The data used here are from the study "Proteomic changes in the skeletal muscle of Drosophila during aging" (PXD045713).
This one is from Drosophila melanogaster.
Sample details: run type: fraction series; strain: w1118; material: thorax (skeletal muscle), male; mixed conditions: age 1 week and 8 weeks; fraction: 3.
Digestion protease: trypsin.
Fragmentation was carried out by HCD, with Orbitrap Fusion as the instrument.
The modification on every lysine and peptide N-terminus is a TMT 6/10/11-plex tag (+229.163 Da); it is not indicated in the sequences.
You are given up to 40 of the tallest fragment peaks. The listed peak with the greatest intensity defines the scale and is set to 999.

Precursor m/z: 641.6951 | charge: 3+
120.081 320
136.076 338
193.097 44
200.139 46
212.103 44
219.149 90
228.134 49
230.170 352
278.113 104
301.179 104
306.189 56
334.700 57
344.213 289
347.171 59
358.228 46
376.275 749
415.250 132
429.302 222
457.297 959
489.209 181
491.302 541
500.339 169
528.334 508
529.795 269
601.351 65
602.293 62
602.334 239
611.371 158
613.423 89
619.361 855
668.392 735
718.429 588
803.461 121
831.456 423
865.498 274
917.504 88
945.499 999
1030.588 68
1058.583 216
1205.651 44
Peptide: NIPGGYNLFVQDK
Probability: 99%
Also possible: none found
PTMs: only the fixed ones | Elemental formula: C83[13C]8H141N19[15N]2O24 | Monoisotopic mass: 1922.0667 Da | Explained intensity: 86% | Backbone bonds with an ion: 11 of 12 | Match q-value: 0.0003 | Protein match: Chloride intracellular channel Clic (Clic, Q9VY78) | Residues: 107-119 | Taxon: Drosophila melanogaster | Neutral mass: 1922.063 Da | Residues whose order the peaks leave open: P3-G4
Identified fragments:
m/z 376.275: y(1)+
m/z 491.302: y(2)+
m/z 619.361: y(3)+
m/z 718.429: y(4)+
m/z 865.498: y(5)+
m/z 344.213: b(1)+
m/z 457.297: b(2)+
m/z 611.371: b(4)+
m/z 668.392: b(5)+
m/z 831.456: b(6)+
m/z 945.499: b(7)+
m/z 1058.583: b(8)+
m/z 1205.651: b(9)+
m/z 601.351: y(3)-H2O+
m/z 602.334: y(3)-NH3+
m/z 301.179: y(3)-H2O++
m/z 429.302: a(2)+
m/z 803.461: a(6)+
m/z 917.504: a(7)+
m/z 1030.588: a(8)+
m/z 200.139: internal-NL-CO
m/z 212.103: internal-PGG
m/z 228.134: internal-NL
m/z 278.113: internal-YN
m/z 489.209: internal-PGGYN
m/z 602.293: internal-PGGYNL
m/z 120.081: Imm-F
m/z 136.076: Imm-Y
m/z 230.170: intact tag